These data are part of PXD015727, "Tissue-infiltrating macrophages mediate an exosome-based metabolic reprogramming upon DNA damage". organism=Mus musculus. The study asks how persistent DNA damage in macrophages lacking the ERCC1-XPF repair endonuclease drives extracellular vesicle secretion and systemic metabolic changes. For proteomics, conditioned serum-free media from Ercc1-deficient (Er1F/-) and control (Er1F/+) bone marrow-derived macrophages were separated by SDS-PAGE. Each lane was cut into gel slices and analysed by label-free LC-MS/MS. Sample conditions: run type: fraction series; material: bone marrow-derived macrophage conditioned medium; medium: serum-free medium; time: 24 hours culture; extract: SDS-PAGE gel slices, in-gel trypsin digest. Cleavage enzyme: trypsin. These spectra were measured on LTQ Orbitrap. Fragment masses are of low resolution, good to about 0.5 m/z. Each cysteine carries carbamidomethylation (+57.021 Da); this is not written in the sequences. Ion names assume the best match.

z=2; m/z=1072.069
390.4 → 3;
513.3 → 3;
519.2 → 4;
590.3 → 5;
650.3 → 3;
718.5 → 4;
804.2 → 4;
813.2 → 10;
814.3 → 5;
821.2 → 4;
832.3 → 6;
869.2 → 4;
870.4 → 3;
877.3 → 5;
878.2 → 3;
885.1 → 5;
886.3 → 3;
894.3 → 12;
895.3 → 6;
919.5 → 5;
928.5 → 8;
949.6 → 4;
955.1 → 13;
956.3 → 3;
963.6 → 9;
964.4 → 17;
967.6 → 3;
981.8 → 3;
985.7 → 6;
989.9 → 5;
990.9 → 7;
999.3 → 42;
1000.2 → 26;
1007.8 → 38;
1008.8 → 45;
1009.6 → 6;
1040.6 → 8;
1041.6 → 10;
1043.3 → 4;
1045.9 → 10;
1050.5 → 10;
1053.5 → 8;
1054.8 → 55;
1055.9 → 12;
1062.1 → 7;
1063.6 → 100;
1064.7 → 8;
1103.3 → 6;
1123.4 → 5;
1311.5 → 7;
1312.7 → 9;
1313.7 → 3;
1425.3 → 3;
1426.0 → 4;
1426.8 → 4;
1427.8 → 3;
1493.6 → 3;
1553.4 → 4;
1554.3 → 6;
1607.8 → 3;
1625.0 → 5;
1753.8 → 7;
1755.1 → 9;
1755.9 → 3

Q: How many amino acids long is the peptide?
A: Length: 20 residues.

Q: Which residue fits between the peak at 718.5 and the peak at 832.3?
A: Observed 113.8, residue mass 114.0, matched to asparagine (N).

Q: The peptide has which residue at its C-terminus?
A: K (lysine).

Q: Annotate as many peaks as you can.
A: 999.3 = b19²⁺, 894.3 = y17²⁺, 813.2 = b6, 963.6 = b18²⁺, 1312.7 = y14-H2O, 1040.6 = b9, 928.5 = y9-NH3, 1753.8 = b16, 1311.5 = b12, 832.3 = y8, 590.3 = y6, 1123.4 = b10-H2O, 718.5 = y7, 519.2 = y5, 1493.6 = y15, 390.4 = y4, 513.3 = b4, 1607.8 = b15-NH3, 650.3 = b5

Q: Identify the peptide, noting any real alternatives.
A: LNERHYGGLTGLNKAETAAK 99%

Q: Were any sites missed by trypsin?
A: Yes, 2; the enzyme did not cut after R4 and K14.

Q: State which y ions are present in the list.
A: y4, y5, y6, y7, y8, y15 and y17.